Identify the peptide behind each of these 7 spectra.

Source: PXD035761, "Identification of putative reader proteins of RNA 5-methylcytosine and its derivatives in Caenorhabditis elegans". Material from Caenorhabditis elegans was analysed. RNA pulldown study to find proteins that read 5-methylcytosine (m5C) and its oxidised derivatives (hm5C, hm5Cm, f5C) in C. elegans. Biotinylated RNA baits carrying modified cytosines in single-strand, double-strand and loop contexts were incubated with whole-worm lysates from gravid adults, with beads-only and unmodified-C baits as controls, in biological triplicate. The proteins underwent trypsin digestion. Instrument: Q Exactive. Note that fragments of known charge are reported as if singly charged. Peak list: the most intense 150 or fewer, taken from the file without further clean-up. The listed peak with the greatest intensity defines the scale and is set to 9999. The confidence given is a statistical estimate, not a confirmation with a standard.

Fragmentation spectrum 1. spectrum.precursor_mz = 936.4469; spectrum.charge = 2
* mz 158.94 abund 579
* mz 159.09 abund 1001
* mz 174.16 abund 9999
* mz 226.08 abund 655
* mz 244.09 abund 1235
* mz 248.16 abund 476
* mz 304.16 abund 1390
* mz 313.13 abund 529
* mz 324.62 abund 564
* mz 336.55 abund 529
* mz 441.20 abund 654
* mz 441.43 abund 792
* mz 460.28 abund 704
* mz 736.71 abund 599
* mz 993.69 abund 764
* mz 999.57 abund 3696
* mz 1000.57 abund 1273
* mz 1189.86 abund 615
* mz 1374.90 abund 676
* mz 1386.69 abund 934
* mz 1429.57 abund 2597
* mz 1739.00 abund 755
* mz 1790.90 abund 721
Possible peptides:
- NENQEEEPIDTLLEAK	probable
Modified residues: none | Mass error: -0.2 ppm | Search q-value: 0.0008 | Protein match: Acyl-CoA-binding domain-containing protein 6 (acbp-5, Q9XVJ0) | Stretches of unproven order: N1-E2, N3-Q4, P8-L12, L13-K16
Peak identities: 999.57 y9, 244.09 b2, 1386.69 y12, 460.28 y4, 226.08 b2-H2O

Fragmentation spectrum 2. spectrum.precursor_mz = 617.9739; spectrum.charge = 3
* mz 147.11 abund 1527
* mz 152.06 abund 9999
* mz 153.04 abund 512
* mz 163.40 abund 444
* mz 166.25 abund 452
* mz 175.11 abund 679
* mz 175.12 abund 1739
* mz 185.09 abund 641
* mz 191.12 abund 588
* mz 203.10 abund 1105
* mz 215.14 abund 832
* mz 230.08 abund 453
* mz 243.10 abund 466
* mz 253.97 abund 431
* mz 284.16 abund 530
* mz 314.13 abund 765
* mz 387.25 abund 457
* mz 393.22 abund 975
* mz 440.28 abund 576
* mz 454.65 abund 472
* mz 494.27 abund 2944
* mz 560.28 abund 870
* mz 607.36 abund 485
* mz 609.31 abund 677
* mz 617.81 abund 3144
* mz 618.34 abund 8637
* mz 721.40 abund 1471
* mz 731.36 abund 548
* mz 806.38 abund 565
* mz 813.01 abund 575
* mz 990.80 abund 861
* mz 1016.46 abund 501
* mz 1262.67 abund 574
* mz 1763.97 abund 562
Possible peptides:
- TTEIIDNTDQNLTAFR	probable
Modified residues: none | Mass error: -0.6 ppm | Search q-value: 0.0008 | Protein match: Pre-mRNA-splicing factor CWC22 homolog (let-858, Q17336) | Stretches of unproven order: E3-Q10, A14-F15
Peak identities: 494.27 y4, 175.12 y1, 721.40 y6, 203.10 b2, 393.22 y3, 314.13 b3-H2O, 175.11 a2, 185.09 b2-H2O, 607.36 y5

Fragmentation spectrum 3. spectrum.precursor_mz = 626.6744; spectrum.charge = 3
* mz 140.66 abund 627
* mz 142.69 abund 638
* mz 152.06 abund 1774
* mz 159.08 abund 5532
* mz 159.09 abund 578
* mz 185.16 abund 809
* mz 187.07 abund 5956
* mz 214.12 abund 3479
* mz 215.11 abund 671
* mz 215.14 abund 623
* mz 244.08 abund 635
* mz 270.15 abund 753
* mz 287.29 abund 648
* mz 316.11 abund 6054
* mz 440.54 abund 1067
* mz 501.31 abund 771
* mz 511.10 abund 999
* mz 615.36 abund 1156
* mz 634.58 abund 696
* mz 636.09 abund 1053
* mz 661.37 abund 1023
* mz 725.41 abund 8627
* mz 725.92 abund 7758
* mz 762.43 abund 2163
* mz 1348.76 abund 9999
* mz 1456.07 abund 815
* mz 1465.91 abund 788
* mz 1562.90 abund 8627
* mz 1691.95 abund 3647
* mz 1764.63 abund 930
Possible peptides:
- DAEITGLVTGLDSFRRK	probable
Modified residues: none | Mass error: +0.4 ppm | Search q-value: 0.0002 | Protein match: Nucleolin homolog 1 (nucl-1, O45181) | Stretches of unproven order: D1-A2, G6-K17
Peak identities: 1348.76 y12, 725.41 y13++, 1562.90 y14, 316.11 b3, 187.07 b2, 159.08 a2, 1691.95 y15, 215.14 int(IT)

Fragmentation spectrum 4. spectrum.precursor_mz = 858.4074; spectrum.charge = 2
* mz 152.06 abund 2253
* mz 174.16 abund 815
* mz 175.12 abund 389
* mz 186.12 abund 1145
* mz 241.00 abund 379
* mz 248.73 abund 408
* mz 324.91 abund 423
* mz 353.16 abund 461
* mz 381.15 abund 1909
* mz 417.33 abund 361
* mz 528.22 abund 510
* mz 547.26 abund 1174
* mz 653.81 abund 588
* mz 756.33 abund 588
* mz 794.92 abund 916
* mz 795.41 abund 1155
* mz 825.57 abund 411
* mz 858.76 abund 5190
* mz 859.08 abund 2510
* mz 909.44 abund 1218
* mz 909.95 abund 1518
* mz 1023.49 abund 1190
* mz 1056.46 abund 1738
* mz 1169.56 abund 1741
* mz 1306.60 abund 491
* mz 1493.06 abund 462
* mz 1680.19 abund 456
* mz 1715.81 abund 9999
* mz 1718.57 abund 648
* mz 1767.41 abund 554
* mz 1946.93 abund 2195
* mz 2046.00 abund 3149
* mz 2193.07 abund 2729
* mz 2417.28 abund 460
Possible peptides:
- (-17.03)-QANIHLFNC(+57.02)FAQNR	probable
Modified residues: cyclisation to pyroglutamate on the N-terminus and carbamidomethylation on C9 | Mass error: +0.3 ppm | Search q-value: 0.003 | Protein match: Mediator of RNA polymerase II transcription subunit 27 (CELE_R09F10.3, Q23026) | Stretches of unproven order: Q1-I4, F7-N13
Peak identities: 1715.81 prec, 1169.56 y9, 1056.46 y8, 547.26 b5, 653.81 y10++, 1306.60 y10, 175.12 y1

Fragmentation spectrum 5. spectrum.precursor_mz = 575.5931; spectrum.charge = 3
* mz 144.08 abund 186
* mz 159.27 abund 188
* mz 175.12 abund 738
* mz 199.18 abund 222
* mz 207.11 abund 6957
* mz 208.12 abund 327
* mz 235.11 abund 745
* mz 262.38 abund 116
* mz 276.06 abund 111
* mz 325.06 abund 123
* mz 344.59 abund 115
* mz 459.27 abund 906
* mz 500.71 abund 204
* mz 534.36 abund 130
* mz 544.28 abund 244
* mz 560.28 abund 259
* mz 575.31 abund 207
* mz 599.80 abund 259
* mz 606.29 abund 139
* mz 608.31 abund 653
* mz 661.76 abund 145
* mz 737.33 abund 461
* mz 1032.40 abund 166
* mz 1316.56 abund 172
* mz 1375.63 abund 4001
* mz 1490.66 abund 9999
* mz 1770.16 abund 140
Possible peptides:
- SFDC(+57.02)QLRDEDNAVR	probable
Modified residues: carbamidomethylation on C4 | Mass error: -0.5 ppm | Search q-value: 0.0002 | Protein match: WD repeat-containing protein 89 (CELE_T18D3.1, Q22540) | Stretches of unproven order: S1-F2, L6-D10, N11-V13
Peak identities: 1490.66 y12, 207.11 a2, 1375.63 y11, 459.27 y4, 235.11 b2, 175.12 y1, 608.31 y10++, 208.12 a2 iso1, 599.80 y10-NH3++, 544.28 y9++, 276.06 int(DC(+57.02))

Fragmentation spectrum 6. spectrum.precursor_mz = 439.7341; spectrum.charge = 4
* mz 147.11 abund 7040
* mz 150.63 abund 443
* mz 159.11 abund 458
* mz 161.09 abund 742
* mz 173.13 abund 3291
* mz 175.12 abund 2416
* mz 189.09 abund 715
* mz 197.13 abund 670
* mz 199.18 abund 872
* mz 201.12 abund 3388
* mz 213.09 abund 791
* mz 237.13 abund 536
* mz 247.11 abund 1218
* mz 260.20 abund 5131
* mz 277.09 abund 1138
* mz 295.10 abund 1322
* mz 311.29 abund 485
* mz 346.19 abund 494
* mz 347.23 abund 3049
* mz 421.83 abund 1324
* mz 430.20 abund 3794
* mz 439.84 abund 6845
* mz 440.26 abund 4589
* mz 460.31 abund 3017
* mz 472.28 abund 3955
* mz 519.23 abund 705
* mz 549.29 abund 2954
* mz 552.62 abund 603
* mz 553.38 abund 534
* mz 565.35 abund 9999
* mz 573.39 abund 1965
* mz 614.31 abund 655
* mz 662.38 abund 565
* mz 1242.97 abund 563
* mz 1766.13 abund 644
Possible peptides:
- TSDEHDKEQLILSLK	secure
Modified residues: none | Mass error: +1.3 ppm | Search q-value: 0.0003 | Protein match: Nuclear anchorage protein 1 (anc-1, Q9N4M4) | Stretches of unproven order: T1-S2, D3-E4, H5-L10
Peak identities: 147.11 y1, 260.20 y2, 347.23 y3, 460.31 y4, 573.39 y5, 161.09 a2, 189.09 b2, 662.38 y11++

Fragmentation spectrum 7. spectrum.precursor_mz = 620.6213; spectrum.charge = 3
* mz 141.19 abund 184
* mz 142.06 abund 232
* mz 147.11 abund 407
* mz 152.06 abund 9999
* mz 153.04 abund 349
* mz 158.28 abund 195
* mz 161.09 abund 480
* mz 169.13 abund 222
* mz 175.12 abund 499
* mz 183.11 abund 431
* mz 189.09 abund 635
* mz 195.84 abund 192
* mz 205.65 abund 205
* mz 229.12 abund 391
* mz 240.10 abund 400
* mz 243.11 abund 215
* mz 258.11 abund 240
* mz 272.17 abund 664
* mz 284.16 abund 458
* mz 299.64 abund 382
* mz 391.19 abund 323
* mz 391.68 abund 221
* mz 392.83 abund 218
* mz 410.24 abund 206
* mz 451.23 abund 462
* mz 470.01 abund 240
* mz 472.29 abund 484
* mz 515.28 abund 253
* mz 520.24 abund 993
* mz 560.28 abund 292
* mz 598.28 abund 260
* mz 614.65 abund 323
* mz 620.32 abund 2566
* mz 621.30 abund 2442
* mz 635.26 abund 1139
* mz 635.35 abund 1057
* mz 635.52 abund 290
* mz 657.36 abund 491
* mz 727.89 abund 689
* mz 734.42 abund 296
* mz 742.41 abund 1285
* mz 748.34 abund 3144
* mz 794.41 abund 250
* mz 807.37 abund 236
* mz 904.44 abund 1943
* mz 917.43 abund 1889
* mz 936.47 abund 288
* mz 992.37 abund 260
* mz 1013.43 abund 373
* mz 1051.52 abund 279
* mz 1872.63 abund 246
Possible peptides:
- HAEIM(+15.99)ETQGVIDESER	secure
Modified residues: oxidation on M5 | Mass error: +2.9 ppm | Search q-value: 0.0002 | Protein match: RNA helicase (sacy-1, Q9N5K1) | Stretches of unproven order: H1-I4, E6-Q8, S14-E15
Peak identities: 748.34 y6, 904.44 y8, 635.26 y5, 520.24 y4, 175.12 y1, 451.23 b4, 299.64 b5++, 1013.43 b9, 391.19 y3, 598.28 b5